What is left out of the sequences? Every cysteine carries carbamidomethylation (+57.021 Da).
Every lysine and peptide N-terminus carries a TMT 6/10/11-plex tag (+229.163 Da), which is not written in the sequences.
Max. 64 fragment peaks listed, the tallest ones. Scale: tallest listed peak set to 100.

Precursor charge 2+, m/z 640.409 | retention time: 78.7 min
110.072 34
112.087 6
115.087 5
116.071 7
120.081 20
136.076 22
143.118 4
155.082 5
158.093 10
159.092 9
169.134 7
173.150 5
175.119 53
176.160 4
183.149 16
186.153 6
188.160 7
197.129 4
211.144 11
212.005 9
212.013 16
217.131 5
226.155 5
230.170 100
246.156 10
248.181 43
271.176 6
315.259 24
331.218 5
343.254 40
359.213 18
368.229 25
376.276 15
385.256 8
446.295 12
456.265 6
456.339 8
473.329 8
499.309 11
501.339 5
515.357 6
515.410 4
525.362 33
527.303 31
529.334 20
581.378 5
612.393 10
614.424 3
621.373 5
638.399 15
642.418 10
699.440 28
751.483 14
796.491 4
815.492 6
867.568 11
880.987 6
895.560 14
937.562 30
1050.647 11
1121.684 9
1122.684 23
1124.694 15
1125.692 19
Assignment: LWLGPVPIR
Probability correct: 99%
Could also be: none close
Theoretical neutral mass: 1278.8015 Da
Matched intensity: 47%
Bond coverage: 7 of 8
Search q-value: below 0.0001
Precursor neutral mass: 1278.803 Da
Matched peaks: 112.087 immonium R-NH3 | 158.093 y1-NH3+ | 159.092 immonium W | 175.119 y1+ | 230.170 cleaved tag | 271.176 y2-NH3+ | 315.259 a1+ | 343.254 b1+ | 368.229 y3-NH3+ | 385.256 y3+ | 501.339 a2+ | 529.334 b2+ | 581.378 y5+ | 614.424 a3+ | 621.373 y6-NH3+ | 638.399 y6+ | 642.418 b3+ | 699.440 b4+ | 751.483 y7+ | 796.491 b5+ | 867.568 a6+ | 895.560 b6+ | 937.562 y8+

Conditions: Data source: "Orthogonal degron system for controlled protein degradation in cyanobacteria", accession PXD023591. Species of origin: Synechococcus elongatus PCC 7942 = FACHB-805. Acetone precipitation, TFE-assisted reduction/alkylation, trypsin/LysC digestion, C18 StageTip cleanup, TMT labelling and pooling; nanoLC C18 125-min gradient on Q Exactive HF-X, top-15 HCD DDA. Sample conditions: strain: PCC 7942; method: TMT labelling, nanoLC-MS/MS Q Exactive HF-X, HCD DDA; mixed conditions: uninduced, 2 h induced, 4 h induced degron system (3 replicates each). The protease here was trypsin.